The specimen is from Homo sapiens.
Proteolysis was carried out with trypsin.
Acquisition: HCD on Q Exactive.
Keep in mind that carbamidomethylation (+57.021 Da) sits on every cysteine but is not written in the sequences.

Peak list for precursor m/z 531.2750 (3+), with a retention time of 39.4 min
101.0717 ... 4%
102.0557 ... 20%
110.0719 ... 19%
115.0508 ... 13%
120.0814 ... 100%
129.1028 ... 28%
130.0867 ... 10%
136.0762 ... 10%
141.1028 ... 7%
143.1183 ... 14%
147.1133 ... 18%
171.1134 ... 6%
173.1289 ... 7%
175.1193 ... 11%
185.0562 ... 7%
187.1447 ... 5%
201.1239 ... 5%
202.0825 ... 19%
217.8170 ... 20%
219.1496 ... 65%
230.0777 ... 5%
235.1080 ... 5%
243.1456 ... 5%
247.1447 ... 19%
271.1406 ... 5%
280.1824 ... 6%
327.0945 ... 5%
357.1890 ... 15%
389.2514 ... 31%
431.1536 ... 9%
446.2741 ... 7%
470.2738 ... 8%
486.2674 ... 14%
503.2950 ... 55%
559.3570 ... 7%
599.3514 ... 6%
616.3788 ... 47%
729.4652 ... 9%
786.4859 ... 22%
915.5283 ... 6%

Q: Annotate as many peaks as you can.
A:
- 147.11: y1
- 389.25: y2
- 503.30: y3
- 616.38: y4
- 729.47: y5
- 786.49: y6
- 915.53: y7
- 247.14: b2
- 129.10: y1-H2O
- 130.09: y1-NH3
- 486.27: y3-NH3
- 599.35: y4-NH3
- 219.15: a2
- 143.12: internal GL-CO
- 171.11: internal GL
- 202.08: internal SN
- 230.08: internal ND
- 235.11: internal FS
- 357.19: internal NK[+114.0429]
- 431.15: internal SNND
- 470.27: internal INK[+114.0429]
- 102.06: imm. E
- 120.08: imm. F

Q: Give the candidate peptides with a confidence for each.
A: VFSNNDEGLINK[+114.0429]K - 0.99

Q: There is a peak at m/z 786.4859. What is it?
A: m/z 786.4859 = y6; the last 6 residues (GLINKK), charge 1+.

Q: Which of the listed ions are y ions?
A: y1, y2, y3, y4, y5, y6 and y7.

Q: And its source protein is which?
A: F-box/LRR-repeat protein 2 (FBXL2, Q9UKC9), residues 2 to 14.

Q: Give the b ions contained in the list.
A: b2.